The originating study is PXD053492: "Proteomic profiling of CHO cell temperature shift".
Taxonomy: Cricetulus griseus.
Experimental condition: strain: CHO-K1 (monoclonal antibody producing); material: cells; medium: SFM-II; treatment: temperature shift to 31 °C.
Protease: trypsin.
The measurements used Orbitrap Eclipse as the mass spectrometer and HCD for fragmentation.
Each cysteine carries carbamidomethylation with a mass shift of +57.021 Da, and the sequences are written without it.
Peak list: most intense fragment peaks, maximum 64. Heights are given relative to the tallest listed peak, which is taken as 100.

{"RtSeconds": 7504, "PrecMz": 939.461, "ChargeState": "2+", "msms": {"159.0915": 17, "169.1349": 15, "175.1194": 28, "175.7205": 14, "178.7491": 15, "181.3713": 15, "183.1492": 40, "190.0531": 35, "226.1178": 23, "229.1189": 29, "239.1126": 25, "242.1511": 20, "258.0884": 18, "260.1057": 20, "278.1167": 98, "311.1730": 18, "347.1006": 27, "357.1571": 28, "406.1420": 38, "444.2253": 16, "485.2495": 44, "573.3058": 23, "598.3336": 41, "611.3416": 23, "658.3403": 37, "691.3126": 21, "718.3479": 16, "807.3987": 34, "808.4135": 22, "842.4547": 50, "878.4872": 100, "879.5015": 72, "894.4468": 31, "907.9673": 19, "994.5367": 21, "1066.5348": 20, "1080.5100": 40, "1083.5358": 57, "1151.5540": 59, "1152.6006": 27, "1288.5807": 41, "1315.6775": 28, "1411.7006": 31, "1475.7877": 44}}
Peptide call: THFVLPFPVNYVGECV
Estimated probability: 0.90
PTMs: only the fixed ones; Molecular formula: C89H128N20O23S; Explained intensity: 27%; Bond coverage: 6 of 15; Cleavage: one end was not made by the enzyme; Order not fixed by the main ion series: T1-H2, F3-V4, P6-F7, P8-Y11, V12-E14, C15-V16
Fragment assignments: 239.1126 -> b2, 260.1057 -> y2-H2O, 278.1167 -> y2, 311.1730 -> int. PVN, 347.1006 -> int. GEC, 485.2495 -> b4, 598.3336 -> b5, 658.3403 -> b11++, 842.4547 -> b7, 1315.6775 -> b11